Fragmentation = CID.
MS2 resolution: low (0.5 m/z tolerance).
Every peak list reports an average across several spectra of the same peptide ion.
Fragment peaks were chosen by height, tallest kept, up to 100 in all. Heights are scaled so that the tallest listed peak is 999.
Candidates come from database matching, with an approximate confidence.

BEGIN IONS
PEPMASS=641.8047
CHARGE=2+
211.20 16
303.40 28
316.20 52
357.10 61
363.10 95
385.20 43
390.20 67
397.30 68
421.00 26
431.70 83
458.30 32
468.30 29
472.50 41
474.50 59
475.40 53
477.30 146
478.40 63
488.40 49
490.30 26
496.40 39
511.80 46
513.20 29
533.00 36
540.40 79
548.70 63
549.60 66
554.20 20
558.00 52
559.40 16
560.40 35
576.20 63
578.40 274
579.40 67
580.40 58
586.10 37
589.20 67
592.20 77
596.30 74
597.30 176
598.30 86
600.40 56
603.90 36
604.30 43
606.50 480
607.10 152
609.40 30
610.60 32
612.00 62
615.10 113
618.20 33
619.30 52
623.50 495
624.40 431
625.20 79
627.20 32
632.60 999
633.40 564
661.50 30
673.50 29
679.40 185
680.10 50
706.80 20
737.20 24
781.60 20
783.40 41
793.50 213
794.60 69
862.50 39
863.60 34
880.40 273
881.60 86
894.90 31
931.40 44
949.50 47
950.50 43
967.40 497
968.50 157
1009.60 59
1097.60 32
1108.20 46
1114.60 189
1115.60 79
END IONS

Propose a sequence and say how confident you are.
1) APFSSNTTSSQR (confidence 0.99)

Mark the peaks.
y2 at 303.40 | b3 at 316.20 | b4-H2O at 385.20 | y3 at 390.20 | y8-H2O 2+ at 431.70 | y4 at 477.30 | y4 isotope at 478.40 | b5 at 490.30 | y5-H2O at 560.40 | y5 at 578.40 | y5 isotope at 579.40 | y11-H2O 2+ at 597.30 | b6 at 604.30 | y11 2+ at 606.50 | prec-H2O 2+ at 632.60 | y6 at 679.40 | y7 at 793.50 | y7 isotope at 794.60 | y8-H2O at 862.50 | y8 at 880.40 | y8 isotope at 881.60 | y9-H2O at 949.50 | y9 at 967.40 | y9 isotope at 968.50 | y10-NH3 at 1097.60 | y10 at 1114.60 | y10 isotope at 1115.60